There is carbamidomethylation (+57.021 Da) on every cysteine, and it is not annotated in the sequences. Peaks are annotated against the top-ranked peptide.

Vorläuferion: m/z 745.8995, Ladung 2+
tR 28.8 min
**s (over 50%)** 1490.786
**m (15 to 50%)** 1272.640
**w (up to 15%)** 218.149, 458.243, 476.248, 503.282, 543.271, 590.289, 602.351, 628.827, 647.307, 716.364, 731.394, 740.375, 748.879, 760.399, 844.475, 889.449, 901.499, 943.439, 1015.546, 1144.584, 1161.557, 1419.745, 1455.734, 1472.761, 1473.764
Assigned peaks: 218.149 y2, 458.243 b4-H2O, 476.248 b4, 503.282 y5, 590.289 b5, 602.351 y6, 647.307 b6, 731.394 y7, 760.399 b7, 844.475 y8, 889.449 b8, 901.499 y9, 1015.546 y10, 1144.584 y11, 1419.745 y13, 1490.786 precursor
ID: AFKENGIEVGDIAK [almost certain]
Formula: C66H107N17O22
Theoretical neutral mass: 1489.7777 Da
Error: +4.6 ppm
Explained intensity: 77%
Backbone bonds with an ion: 9 of 13
Source protein: Glycine dehydrogenase (decarboxylating) (gcvP, A5FMT0)
Measured neutral mass: 1489.784 Da
Order taken from the database: F2-K3, G10-I12, A13-K14

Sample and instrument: Biological source: Flavobacterium johnsoniae. Proteolysis was carried out with trypsin. Analysis was carried out on timsTOF Pro.